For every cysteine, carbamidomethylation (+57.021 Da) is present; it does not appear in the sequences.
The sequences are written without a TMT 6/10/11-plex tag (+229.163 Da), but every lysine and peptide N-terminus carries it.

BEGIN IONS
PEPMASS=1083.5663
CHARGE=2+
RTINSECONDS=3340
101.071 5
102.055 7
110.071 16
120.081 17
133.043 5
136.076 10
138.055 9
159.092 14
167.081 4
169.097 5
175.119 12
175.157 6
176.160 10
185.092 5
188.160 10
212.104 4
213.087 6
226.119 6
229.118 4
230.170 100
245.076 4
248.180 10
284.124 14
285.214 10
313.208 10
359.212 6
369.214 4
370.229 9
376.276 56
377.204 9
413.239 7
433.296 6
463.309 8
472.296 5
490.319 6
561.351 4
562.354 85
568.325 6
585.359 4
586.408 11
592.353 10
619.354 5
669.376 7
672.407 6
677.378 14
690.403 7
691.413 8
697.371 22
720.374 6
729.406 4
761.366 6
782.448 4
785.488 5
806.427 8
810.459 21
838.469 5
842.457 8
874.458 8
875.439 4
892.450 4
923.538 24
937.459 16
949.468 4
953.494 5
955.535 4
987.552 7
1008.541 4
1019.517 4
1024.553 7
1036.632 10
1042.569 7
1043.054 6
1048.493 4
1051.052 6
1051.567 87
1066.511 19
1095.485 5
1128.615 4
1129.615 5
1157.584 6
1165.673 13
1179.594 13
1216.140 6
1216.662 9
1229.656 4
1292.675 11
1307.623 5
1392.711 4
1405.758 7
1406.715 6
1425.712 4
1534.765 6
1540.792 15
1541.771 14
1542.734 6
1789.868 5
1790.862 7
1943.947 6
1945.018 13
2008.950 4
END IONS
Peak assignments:
| m/z | ion |
|---|---|
| 102.055 | immonium E |
| 159.092 | immonium W |
| 230.170 | intact tag |
| 370.229 | b_2-CH4SO |
| 376.276 | y_1 |
| 377.204 | b_1 |
| 562.354 | y_2 |
| 568.325 | b_4-CH4SO |
| 677.378 | y_3 |
| 697.371 | b_5-CH4SO |
| 761.366 | b_5 |
| 806.427 | y_4 |
| 810.459 | b_6-CH4SO |
| 874.458 | b_6 |
| 923.538 | b_7-CH4SO |
| 937.459 | y_5 |
| 987.552 | b_7 |
| 1048.493 | y_6-H2O |
| 1051.567 | precursor-CH4SO(2+) |
| 1066.511 | y_6 |
| 1165.673 | b_9-CH4SO |
| 1179.594 | y_7 |
| 1229.656 | b_9 |
| 1292.675 | y_8 |
| 1405.758 | y_9 |
| 1790.862 | b_13 |
Proposed peptide: M[+15.9949]GPTELLIEMEDWK (prob. 99%)
Formula: C91[13C]8H158N18[15N]2O29S2; Share of listed intensity explained: 53%; Bond coverage: 10 of 13; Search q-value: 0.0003; From protein: Fibrinogen beta chain (FGB, P02675); Position in protein: 335-348; Species: Homo sapiens; Observed mass: 2165.118 Da

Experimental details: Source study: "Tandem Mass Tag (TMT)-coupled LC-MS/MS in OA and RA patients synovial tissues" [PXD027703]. The biological material was derived from Homo sapiens. Conditions of this sample: run type: fraction series; material: synovial tissue; mixed groups: rheumatoid arthritis pools and osteoarthritis pools; extract: high pH reversed-phase peptide fraction. Cleaved with trypsin. The measurements used Q Exactive as the mass spectrometer and HCD for fragmentation.